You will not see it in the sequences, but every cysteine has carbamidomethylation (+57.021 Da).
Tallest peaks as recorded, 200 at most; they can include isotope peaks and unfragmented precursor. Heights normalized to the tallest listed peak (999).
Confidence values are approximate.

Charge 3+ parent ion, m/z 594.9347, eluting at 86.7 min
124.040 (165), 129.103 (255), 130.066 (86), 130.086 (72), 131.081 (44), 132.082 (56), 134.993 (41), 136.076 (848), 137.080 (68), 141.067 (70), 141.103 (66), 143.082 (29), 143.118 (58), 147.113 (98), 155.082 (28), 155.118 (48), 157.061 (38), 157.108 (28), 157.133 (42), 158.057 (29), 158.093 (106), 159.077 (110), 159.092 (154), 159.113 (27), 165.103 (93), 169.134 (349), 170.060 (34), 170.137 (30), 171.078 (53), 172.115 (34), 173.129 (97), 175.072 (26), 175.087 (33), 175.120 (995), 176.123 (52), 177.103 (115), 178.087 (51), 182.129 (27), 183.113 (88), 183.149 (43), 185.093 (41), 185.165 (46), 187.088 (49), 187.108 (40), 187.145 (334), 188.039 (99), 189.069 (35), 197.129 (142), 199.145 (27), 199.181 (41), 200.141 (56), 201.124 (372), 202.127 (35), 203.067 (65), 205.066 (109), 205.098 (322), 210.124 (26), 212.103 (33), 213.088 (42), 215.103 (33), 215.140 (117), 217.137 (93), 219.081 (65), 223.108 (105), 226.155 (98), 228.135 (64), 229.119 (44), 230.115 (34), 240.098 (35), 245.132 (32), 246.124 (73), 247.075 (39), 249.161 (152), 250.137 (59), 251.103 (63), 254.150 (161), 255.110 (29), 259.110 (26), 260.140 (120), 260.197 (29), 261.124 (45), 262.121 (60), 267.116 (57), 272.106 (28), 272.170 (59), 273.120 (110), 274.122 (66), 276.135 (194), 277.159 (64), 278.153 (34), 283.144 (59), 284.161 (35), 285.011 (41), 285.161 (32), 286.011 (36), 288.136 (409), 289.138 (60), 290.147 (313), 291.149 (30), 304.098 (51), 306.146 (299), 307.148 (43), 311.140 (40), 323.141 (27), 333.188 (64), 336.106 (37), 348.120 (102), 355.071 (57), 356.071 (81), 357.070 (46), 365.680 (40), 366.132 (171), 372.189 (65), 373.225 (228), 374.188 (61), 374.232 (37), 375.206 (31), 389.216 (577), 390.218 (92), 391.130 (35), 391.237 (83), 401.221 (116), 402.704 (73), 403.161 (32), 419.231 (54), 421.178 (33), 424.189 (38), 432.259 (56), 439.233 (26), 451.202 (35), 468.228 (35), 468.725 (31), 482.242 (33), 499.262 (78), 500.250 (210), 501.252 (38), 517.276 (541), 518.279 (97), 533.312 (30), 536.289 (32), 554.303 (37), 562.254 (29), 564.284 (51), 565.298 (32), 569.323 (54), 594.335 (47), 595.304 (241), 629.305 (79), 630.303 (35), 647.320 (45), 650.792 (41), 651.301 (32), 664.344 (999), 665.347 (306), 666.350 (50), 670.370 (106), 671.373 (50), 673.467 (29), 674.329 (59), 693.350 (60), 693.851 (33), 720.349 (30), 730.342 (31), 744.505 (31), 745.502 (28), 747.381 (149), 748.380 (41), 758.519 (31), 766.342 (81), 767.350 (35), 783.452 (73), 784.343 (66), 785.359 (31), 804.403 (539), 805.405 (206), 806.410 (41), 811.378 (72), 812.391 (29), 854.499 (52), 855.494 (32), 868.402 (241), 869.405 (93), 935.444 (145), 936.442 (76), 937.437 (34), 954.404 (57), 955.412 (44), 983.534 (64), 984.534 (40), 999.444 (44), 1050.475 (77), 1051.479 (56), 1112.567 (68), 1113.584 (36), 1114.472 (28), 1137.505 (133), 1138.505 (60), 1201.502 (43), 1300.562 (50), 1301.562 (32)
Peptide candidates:
- FGTIYSDMGM[+15.9949]FQVDR | 0.99
PTMs: oxidation on M10; Intensity explained: 62%; Bond coverage: 13 of 14; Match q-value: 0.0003; Neutral mass: 1781.782 Da
Peak annotations:
131.081 internal GT-CO
136.076 imm Y
137.080 imm Y isotope
141.067 internal GT-H2O
157.108 y1-H2O
158.093 y1-NH3
159.077 internal GT
175.072 internal SD-CO
175.120 y1
176.123 y1 isotope
177.103 a2
187.088 b2-H2O
187.108 internal VD-CO
187.145 internal TI-CO
189.069 internal MG
197.129 internal TI-H2O
200.141 internal QV-CO
203.067 internal SD
205.066 internal GM[+15.9949]
205.098 b2
215.103 internal VD
215.140 internal TI
219.081 internal DM-CO
223.108 internal YS-CO
228.135 internal QV
247.075 internal DM
250.137 y4-H2O^2
251.103 internal YS
273.120 y2-NH3
276.135 internal FQ
278.153 a3
288.136 b3-H2O
289.138 b3-H2O isotope
290.147 y2
291.149 y2 isotope
304.098 internal DMG
306.146 b3
307.148 b3 isotope
336.106 internal MGM[+15.9949]
348.120 internal YSD-H2O
366.132 internal YSD
372.189 y3-NH3
375.206 internal FQV
389.216 y3
390.218 y3 isotope
391.130 internal SDMG
391.237 a4
401.221 b4-H2O
419.231 b4
499.262 y4-H2O
500.250 y4-NH3
501.252 y4-NH3 isotope
517.276 y4
518.279 y4 isotope
564.284 b5-H2O
647.320 y5-NH3
664.344 y5
665.347 y5 isotope
666.350 y5 2nd isotope
747.381 y6-CH4SO
748.380 y6-CH4SO isotope
766.342 b7-H2O
767.350 b7-H2O isotope
804.403 y7-CH4SO
805.405 y7-CH4SO isotope
806.410 y7-CH4SO 2nd isotope
811.378 y6
868.402 y7
869.405 y7 isotope
935.444 y8-CH4SO
936.442 y8-CH4SO isotope
937.437 y8-CH4SO 2nd isotope
954.404 b9-H2O
955.412 b9-H2O isotope
999.444 y8
1050.475 y9-CH4SO
1051.479 y9-CH4SO isotope
1114.472 y9
1137.505 y10-CH4SO
1138.505 y10-CH4SO isotope
1201.502 y10
1300.562 y11-CH4SO
1301.562 y11-CH4SO isotope

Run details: The study's record names Candidatus Kuenenia stuttgartensis and Candidatus Brocadia sapporoensis. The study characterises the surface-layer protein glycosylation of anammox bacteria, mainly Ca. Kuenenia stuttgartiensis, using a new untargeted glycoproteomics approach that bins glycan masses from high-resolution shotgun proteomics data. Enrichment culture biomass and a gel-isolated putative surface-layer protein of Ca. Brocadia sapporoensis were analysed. Experimental condition: material: enrichment culture biomass. The proteins were cleaved with trypsin. The peptide ions were fragmented by HCD; the mass spectrometer was Q Exactive.